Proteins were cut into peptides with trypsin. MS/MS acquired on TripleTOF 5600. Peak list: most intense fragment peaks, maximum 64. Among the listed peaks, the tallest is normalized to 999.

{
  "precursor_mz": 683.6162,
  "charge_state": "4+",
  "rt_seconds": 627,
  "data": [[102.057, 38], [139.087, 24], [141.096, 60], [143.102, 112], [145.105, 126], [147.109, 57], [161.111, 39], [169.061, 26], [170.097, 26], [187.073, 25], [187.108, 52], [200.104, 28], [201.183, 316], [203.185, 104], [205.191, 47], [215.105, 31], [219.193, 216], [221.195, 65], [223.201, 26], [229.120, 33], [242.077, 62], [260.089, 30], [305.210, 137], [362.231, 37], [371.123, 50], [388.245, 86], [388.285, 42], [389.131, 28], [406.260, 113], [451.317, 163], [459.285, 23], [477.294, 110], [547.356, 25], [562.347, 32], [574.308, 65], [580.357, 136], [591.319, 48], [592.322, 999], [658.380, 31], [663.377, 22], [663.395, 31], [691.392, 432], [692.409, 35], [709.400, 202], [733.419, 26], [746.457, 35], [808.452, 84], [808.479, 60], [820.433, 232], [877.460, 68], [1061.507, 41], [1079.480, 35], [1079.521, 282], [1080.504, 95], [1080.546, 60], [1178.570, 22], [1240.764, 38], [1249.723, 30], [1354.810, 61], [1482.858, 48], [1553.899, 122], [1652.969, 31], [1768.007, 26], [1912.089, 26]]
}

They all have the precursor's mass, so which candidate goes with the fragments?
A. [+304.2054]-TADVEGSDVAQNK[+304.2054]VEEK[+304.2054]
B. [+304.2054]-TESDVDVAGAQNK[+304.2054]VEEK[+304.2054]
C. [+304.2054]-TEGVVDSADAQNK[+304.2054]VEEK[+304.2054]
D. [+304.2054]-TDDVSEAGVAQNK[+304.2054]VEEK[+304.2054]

Candidate A: [+304.2054]-TADVEGSDVAQNK[+304.2054]VEEK[+304.2054]. The number of matched b and y ions is 19 for A, 10 for B, 12 for C and 12 for D.

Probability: 0.99
Fragment ions:
| m/z | ion |
|---|---|
| 451.32 | y1 |
| 580.36 | y2 |
| 709.40 | y3 |
| 808.48 | y4 |
| 1240.76 | y5 |
| 1354.81 | y6 |
| 1482.86 | y7 |
| 1553.90 | y8 |
| 1652.97 | y9 |
| 1768.01 | y10 |
| 1912.09 | y12 |
| 406.26 | b1 |
| 477.29 | b2 |
| 592.32 | b3 |
| 691.39 | b4 |
| 820.43 | b5 |
| 877.46 | b6 |
| 1079.52 | b8 |
| 1178.57 | b9 |
| 562.35 | y2-H2O |
| 733.42 | y7-NH3++ |
| 459.29 | b2-H2O |
| 574.31 | b3-H2O |
| 1061.51 | b8-H2O |
| 663.40 | a4 |
| 200.10 | AQ internal |
| 229.12 | VE internal |
| 242.08 | GSD-H2O internal |
| 260.09 | GSD internal |
| 389.13 | EGSD internal |
| 305.21 | intact tag |